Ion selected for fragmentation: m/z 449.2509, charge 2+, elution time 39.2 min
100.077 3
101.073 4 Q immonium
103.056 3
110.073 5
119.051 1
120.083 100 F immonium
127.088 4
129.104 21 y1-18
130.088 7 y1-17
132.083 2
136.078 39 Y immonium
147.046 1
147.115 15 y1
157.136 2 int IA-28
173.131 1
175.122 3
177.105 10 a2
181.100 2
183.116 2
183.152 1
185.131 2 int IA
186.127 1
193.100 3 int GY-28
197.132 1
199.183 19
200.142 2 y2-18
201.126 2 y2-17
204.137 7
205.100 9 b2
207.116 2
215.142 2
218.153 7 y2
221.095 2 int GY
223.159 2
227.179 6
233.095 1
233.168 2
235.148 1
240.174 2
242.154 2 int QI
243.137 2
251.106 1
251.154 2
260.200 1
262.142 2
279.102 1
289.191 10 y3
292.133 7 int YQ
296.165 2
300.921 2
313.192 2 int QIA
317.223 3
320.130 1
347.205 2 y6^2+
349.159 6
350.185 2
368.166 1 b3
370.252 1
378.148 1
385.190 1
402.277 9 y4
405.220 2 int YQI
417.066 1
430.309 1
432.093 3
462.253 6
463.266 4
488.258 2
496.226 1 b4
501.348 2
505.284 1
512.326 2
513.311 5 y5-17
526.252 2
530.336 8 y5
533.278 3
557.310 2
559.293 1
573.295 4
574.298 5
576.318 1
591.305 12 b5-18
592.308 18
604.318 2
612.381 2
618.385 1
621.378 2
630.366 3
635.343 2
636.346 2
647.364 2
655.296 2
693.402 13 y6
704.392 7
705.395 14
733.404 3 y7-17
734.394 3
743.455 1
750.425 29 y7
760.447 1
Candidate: FGYQIAAK
Match probability: 99%
Modified residues: none
Calculated monoisotopic mass: 896.4756 Da
Precursor error: +13.0 ppm
Matched intensity: 62%
Bonds covered: 7 of 7
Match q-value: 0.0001

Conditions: Recorded for this sample: material: bacterial cells; medium: meat simulation medium; time: exponential growth phase. The digesting enzyme was trypsin. Fragmentation: HCD; instrument: Q Exactive HF-X.